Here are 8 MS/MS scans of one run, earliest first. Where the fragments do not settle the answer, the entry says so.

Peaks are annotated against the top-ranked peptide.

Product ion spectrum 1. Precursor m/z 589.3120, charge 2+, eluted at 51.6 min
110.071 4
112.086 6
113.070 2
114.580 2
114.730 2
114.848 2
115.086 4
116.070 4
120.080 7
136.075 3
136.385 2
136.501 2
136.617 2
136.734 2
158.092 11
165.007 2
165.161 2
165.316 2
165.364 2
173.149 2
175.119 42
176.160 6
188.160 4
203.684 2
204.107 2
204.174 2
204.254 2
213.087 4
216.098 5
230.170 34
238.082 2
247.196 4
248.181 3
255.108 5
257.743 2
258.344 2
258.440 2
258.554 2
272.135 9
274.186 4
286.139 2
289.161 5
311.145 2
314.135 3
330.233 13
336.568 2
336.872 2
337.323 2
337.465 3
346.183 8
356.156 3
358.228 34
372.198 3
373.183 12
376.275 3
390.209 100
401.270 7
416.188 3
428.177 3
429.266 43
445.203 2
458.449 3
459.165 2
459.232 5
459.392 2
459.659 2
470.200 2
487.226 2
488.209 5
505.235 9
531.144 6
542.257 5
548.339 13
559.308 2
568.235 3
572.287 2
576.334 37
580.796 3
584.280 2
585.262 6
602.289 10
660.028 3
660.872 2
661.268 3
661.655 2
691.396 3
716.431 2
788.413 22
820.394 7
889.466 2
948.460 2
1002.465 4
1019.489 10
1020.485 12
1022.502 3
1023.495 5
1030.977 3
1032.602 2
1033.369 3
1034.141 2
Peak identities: 175.119 = y_1+, 289.161 = y_2+, 390.209 = y_3+, 505.235 = y_4+, 602.289 = y_5+, 820.394 = y_7+, 358.228 = b_1+, 429.266 = b_2+, 576.334 = b_3+, 788.413 = b_5+, 889.466 = b_6+, 158.092 = y_1-NH3+, 272.135 = y_2-NH3+, 372.198 = y_3-H2O+, 373.183 = y_3-NH3+, 487.226 = y_4-H2O+, 488.209 = y_4-NH3+, 584.280 = y_5-H2O+, 585.262 = y_5-NH3+, 559.308 = b_3-NH3+, 330.233 = a_1+, 401.270 = a_2+, 548.339 = a_3+, 580.796 = prec-NH3++, 213.087 = PN(+0.98) internal, 216.098 = TN internal, 314.135 = PN(+0.98)T internal, 428.177 = PN(+0.98)TN internal, 112.086 = Imm-R-NH3, 120.080 = Imm-F, 230.170 = tag ion
Match: (+229.16)-QAFPN(+0.98)TNR, high, 99%
Calculated monoisotopic mass: 1176.6090 Da; Bonds covered: 7 of 7; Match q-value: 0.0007; Neutral mass: 1176.609 Da

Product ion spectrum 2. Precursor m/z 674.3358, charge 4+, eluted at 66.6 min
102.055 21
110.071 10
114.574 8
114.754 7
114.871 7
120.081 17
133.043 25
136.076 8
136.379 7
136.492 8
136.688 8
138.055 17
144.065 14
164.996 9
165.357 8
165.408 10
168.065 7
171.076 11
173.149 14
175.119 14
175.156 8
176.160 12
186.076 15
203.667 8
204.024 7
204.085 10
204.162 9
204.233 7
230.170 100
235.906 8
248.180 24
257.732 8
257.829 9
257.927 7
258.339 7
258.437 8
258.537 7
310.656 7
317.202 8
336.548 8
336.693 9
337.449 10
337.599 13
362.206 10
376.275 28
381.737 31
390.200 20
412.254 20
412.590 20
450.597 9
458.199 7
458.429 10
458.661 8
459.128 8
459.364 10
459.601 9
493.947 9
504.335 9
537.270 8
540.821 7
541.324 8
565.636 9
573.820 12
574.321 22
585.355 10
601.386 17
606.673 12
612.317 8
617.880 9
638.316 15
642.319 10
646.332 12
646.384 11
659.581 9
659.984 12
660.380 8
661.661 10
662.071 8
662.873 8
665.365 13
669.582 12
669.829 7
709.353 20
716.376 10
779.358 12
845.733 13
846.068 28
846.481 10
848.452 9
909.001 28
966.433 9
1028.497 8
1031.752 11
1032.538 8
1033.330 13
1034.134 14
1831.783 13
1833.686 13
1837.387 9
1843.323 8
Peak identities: 376.275 = y_1+, 381.737 = y_4++, 617.880 = y_6++, 412.254 = y_6+++, 450.597 = y_7+++, 565.636 = y_10+++, 390.200 = b_1+, 537.270 = b_2+, 638.316 = b_3+, 709.353 = b_4+, 362.206 = a_1+, 669.582 = prec-NH3++++, 102.055 = Imm-E, 120.081 = Imm-F, 133.043 = Imm-C(cam), 230.170 = tag ion, 412.590 = y_6+++ 13C, 669.829 = prec-NH3++++ 13C
Match: (+229.16)-C(+57.02)FTAC(+57.02)ESEEDK(+229.16)DRTEK(+229.16) picked at isotope +2, high, 99%
Calculated monoisotopic mass: 2691.3089 Da; Bonds covered: 9 of 15; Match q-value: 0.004; Neutral mass: 2693.314 Da (M+2 peak)

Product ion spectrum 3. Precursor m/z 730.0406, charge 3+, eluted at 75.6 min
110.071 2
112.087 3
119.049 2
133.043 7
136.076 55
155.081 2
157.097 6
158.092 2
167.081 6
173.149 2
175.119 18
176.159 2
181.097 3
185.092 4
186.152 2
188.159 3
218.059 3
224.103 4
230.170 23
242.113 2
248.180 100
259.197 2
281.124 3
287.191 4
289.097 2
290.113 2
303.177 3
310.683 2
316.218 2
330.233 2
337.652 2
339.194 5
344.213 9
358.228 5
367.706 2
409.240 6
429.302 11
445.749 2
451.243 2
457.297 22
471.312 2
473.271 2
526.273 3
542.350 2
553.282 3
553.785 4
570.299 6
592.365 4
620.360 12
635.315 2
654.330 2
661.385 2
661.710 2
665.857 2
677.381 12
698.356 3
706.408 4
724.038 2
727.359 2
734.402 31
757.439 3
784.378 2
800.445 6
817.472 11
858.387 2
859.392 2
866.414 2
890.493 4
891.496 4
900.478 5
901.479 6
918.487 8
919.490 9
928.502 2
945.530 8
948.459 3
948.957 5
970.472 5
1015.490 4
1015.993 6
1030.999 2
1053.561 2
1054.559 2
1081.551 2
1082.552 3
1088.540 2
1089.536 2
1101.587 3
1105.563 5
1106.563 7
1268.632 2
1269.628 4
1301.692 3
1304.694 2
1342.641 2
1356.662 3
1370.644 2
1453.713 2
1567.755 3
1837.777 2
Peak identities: -
Match: unknown
Neutral mass: 2187.100 Da

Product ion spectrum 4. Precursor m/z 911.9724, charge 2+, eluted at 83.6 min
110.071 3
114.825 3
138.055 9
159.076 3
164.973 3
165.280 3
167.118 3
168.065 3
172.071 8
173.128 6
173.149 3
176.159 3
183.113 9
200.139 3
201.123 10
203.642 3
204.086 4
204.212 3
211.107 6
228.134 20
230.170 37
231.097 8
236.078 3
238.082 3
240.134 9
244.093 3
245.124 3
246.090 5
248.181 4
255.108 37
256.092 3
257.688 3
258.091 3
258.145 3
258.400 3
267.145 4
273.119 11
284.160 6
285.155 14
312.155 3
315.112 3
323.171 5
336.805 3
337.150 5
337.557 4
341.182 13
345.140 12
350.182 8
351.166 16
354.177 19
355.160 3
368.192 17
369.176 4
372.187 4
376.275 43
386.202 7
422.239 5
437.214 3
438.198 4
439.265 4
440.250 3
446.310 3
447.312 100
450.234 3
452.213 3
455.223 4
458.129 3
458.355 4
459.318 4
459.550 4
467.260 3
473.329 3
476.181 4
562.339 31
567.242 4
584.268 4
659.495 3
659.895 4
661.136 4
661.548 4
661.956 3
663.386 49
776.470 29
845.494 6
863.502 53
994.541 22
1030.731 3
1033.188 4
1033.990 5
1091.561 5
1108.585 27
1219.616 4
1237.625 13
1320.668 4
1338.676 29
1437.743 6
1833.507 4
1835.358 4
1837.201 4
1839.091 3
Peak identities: 376.275 = y_1+, 447.312 = y_2+, 562.339 = y_3+, 663.386 = y_4+, 776.470 = y_5+, 863.502 = y_6+, 994.541 = y_7+, 1108.585 = y_8+, 1237.625 = y_9+, 1338.676 = y_10+, 1437.743 = y_11+, 228.134 = b_2+, 285.155 = b_3+, 386.202 = b_4+, 845.494 = y_6-H2O+, 1091.561 = y_8-NH3+, 1219.616 = y_9-H2O+, 1320.668 = y_10-H2O+, 211.107 = b_2-NH3+, 267.145 = b_3-H2O+, 368.192 = b_4-H2O+, 369.176 = b_4-NH3+, 467.260 = b_5-H2O+, 200.139 = a_2+, 159.076 = GT internal, 172.071 = NG internal, 173.128 = TV-CO internal, 183.113 = TV-H2O internal, 201.123 = TV internal, 231.097 = TE internal, 240.134 = GTV-H2O internal, 244.093 = EN internal, 246.090 = NM internal, 255.108 = NGT-H2O internal, 258.145 = GTV internal, 273.119 = NGT internal, 345.140 = TEN internal, 372.187 = NGTV internal, 476.181 = TENM internal, 230.170 = tag ion
Match: INGTVTENMSLTDAK(+229.16), high, 99%
Calculated monoisotopic mass: 1821.9345 Da; Bonds covered: 13 of 14; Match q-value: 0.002; Neutral mass: 1821.930 Da

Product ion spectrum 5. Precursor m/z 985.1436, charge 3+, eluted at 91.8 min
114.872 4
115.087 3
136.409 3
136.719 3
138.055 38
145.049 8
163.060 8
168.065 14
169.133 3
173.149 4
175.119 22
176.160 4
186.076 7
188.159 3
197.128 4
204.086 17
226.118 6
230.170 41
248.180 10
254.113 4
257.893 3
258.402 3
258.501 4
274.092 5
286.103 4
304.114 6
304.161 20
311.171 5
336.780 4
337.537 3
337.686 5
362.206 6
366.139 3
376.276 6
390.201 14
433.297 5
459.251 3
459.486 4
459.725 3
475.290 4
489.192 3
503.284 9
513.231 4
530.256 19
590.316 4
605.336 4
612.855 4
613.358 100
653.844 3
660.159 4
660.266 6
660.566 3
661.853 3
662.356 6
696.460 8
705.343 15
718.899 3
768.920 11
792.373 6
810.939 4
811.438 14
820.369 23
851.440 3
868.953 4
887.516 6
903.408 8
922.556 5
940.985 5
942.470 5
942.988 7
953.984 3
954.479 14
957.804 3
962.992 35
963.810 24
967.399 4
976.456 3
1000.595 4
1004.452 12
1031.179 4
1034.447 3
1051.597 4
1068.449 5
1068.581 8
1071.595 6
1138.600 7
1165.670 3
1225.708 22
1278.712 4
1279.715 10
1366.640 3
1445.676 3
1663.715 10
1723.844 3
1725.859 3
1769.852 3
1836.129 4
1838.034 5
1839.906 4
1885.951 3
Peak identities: 175.119 = y_1+, 304.161 = y_2+, 530.256 = y_4+, 887.516 = y_5+, 1000.595 = y_6+, 1225.708 = y_8+, 613.358 = y_8++, 942.988 = y_14++, 390.201 = b_1+, 503.284 = b_2+, 590.316 = b_3+, 705.343 = b_4+, 820.369 = b_5+, 967.399 = b_6+, 1068.449 = b_7+, 513.231 = y_4-NH3+, 662.356 = y_9-NH3++, 903.408 = b_6-CH4SO+, 1004.452 = b_7-CH4SO+, 1663.715 = b_13-CH4SO+, 362.206 = a_1+, 475.290 = a_2+, 792.373 = a_5+, 660.266 = PSSLC(+57.02)D internal, 696.460 = PQLK(+229.16) internal, 922.556 = PQLK(+229.16)PE internal, 230.170 = tag ion
Match: (+229.16)-C(+57.02)LSDDM(+15.99)TPSSLC(+57.02)DPQLK(+229.16)PEER picked at isotope +1, high, 99%
Calculated monoisotopic mass: 2951.4080 Da; Bonds covered: 13 of 20; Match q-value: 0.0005; Neutral mass: 2952.409 Da (M+1 peak)

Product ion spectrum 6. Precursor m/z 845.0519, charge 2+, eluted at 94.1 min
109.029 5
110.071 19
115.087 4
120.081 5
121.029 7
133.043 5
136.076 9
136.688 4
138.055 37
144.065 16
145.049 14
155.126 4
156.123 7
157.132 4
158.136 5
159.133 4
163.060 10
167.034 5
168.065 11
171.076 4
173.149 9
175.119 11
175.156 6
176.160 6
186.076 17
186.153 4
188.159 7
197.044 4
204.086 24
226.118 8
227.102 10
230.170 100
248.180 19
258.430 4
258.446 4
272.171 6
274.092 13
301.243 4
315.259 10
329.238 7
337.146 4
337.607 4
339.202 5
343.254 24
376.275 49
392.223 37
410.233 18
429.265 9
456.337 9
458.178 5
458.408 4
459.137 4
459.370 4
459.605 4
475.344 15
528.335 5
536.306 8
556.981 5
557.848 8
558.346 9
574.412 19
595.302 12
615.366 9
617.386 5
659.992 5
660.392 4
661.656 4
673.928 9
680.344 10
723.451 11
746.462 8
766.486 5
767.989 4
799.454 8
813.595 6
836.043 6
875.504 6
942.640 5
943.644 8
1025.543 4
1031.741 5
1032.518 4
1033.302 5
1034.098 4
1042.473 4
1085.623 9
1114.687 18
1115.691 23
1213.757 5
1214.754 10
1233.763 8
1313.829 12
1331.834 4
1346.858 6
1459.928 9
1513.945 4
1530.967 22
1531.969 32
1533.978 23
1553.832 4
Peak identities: 376.275 = y_1+, 475.344 = y_2+, 574.412 = y_3+, 746.462 = y_5+, 875.504 = y_6+, 343.254 = b_1+, 456.337 = b_2+, 813.595 = b_3+, 942.640 = b_4+, 1114.687 = b_6+, 557.848 = b_6++, 1213.757 = b_7+, 1214.754 = y_7-H2O+, 315.259 = a_1+, 836.043 = prec-NH3++, 230.170 = tag ion, 558.346 = b_6++ 13C, 943.644 = b_4+ 13C, 1115.691 = b_6+ 13C
Match: (+229.16)-LIK(+229.16)EGDVVK(+229.16) picked at isotope +1, high, 99%
Calculated monoisotopic mass: 1687.0852 Da; Bonds covered: 7 of 8; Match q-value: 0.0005; Neutral mass: 1688.089 Da (M+1 peak)

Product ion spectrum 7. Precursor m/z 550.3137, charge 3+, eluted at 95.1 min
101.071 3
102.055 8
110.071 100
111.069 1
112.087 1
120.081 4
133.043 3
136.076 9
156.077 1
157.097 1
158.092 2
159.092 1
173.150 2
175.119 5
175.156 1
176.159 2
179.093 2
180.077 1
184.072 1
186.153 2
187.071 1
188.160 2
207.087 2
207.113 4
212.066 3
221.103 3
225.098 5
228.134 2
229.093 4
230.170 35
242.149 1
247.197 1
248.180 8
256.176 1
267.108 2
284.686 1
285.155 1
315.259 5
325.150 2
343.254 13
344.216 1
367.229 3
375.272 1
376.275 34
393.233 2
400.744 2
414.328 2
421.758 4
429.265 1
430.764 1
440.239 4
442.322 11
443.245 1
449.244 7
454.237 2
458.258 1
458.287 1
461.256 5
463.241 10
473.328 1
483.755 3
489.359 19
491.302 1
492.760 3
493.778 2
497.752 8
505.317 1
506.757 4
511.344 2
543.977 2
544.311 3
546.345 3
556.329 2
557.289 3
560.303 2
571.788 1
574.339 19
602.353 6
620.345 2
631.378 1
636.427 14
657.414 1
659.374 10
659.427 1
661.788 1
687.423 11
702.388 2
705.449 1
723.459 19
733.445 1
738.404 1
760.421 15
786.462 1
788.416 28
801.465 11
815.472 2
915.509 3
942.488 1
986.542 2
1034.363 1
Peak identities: 376.275 = y_1+, 489.359 = y_2+, 636.427 = y_3+, 723.459 = y_4+, 430.764 = y_5++, 343.254 = b_1+, 442.322 = b_2+, 602.353 = b_3+, 659.374 = b_4+, 788.416 = b_5+, 463.241 = b_6++, 506.757 = b_7++, 705.449 = y_4-H2O+, 421.758 = y_5-H2O++, 454.237 = b_6-H2O++, 497.752 = b_7-H2O++, 315.259 = a_1+, 414.328 = a_2+, 631.378 = a_4+, 760.421 = a_5+, 543.977 = prec-H2O+++, 187.071 = GE internal, 207.087 = HS-H2O internal, 225.098 = HS internal, 267.108 = EH internal, 102.055 = Imm-E, 110.071 = Imm-H, 120.081 = Imm-F, 133.043 = Imm-C(cam), 230.170 = tag ion, 544.311 = prec-H2O+++ 13C
Match: (+229.16)-LVC(+57.02)GEHSFIK(+229.16) picked at isotope +1, high, 99%
Calculated monoisotopic mass: 1646.9220 Da; Bonds covered: 9 of 9; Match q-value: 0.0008; Neutral mass: 1647.919 Da (M+1 peak)

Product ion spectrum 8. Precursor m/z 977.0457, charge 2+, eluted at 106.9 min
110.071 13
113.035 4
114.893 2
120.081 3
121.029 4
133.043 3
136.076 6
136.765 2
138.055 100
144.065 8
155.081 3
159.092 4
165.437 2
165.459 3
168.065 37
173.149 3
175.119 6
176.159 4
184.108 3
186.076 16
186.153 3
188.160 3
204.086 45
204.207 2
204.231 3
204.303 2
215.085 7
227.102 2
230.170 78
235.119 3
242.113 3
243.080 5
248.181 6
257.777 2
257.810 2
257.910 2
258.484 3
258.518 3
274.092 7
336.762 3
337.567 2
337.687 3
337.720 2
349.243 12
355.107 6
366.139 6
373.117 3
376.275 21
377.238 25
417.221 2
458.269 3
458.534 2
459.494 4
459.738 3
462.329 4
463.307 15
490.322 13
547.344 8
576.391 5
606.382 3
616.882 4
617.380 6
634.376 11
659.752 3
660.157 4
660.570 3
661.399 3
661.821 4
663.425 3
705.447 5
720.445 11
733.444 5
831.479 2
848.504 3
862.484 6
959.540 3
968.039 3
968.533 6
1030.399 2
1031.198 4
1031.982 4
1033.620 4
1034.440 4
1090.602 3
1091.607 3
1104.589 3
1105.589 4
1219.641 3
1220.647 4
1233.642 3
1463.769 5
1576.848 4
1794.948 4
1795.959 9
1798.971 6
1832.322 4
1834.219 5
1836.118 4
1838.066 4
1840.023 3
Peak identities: 376.275 = y_1+, 463.307 = y_2+, 576.391 = y_3+, 663.425 = y_4+, 720.445 = y_5+, 848.504 = y_6+, 1090.602 = y_8+, 1219.641 = y_9+, 377.238 = b_1+, 490.322 = b_2+, 547.344 = b_3+, 634.376 = b_4+, 733.444 = b_5+, 862.484 = b_6+, 1104.589 = b_8+, 831.479 = y_6-NH3+, 959.540 = y_7-NH3+, 349.243 = a_1+, 462.329 = a_2+, 606.382 = a_4+, 705.447 = a_5+, 968.039 = prec-NH3++, 120.081 = Imm-F, 230.170 = tag ion, 968.533 = prec-NH3++ 13C, 1091.607 = y_8+ 13C, 1105.589 = b_8+ 13C, 1220.647 = y_9+ 13C
Match: (+229.16)-FLGSVENQQGSLSK(+229.16) picked at isotope +1, high, 98%
Calculated monoisotopic mass: 1951.0780 Da; Bonds covered: 12 of 13; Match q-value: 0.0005; Neutral mass: 1952.077 Da (M+1 peak)

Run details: Organism(s): Mus musculus. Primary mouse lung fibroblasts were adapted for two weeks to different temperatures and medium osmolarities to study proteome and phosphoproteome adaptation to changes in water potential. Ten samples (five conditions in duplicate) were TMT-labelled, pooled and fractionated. Lysis in urea, Lys-C/trypsin digestion, TMT10plex labelling, pooled, basic pH reverse-phase fractionation into 18 fractions, nanoLC-MS/MS on Q Exactive Plus, data-dependent acquisition. Experimental condition: material: primary lung fibroblasts; tmt channels: control, hypoosmotic, hyperosmotic, low temperature, high temperature (duplicates) mixed in one run. Enzymatic digestion was performed using trypsin. Precursors were fragmented using HCD.